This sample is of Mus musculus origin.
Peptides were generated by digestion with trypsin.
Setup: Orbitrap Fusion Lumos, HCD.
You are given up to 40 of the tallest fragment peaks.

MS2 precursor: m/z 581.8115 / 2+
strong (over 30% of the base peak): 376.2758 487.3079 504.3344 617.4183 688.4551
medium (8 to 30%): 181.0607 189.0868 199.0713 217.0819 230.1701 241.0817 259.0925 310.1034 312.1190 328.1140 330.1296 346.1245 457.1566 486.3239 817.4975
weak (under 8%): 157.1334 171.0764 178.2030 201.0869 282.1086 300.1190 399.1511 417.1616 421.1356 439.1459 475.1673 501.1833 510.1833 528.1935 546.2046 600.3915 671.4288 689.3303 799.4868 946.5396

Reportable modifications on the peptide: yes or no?
Yes, it carries a TMT 6/10/11-plex tag on K8.

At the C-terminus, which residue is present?
Lysine, symbol K.

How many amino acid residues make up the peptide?
Peptide length = 8 residues.

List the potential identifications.
ESEEALQK[TMT6plex] - 0.99

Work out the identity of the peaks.
y2 (504.3344); y3 (617.4183); y1 (376.2758); y4 (688.4551); y2-NH3 (487.3079); b3-H2O (328.1140); b2-H2O (199.0713); y5 (817.4975); internal EE-H2O (241.0817); internal EE (259.0925); cleaved tag (230.1701); b2 (217.0819); internal EEA-H2O (312.1190); b3 (346.1245); b4-H2O (457.1566); internal EEA (330.1296); y2-H2O (486.3239); a2 (189.0868); internal EA (201.0869); internal SEEA (417.1616); y6 (946.5396); y5-H2O (799.4868); b5-H2O (528.1935); y4-NH3 (671.4288); y3-NH3 (600.3915); b4 (475.1673); b5 (546.2046)